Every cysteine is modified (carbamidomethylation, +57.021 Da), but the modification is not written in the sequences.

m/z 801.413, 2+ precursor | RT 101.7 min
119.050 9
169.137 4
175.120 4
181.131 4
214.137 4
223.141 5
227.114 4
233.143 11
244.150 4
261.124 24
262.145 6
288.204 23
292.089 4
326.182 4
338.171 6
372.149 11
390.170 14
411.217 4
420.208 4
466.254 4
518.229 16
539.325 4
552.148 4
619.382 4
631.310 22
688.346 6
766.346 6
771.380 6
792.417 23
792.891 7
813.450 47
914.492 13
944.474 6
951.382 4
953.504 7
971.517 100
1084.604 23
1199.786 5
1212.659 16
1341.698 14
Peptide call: M(+15.99)LEQIGTPEALDLR
Estimated confidence: near certain
Lower-ranked matches: -
Intensity explained: 73%
Observed mass: 1600.811 Da
Fragment assignments:
175.120: y1
261.124: b2
288.204: y2
390.170: b3
518.229: b4
631.310: b5
771.380: b7-H2O
792.417: prec-H2O^2
792.891: prec-NH3^2
813.450: y7
914.492: y8
953.504: y9-H2O
971.517: y9
1084.604: y10
1212.659: y11
1341.698: y12

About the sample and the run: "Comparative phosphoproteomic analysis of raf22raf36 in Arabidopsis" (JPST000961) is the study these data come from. The sample was prepared from Arabidopsis thaliana. Peptides were produced with trypsin as the protease. Run on TripleTOF 5600.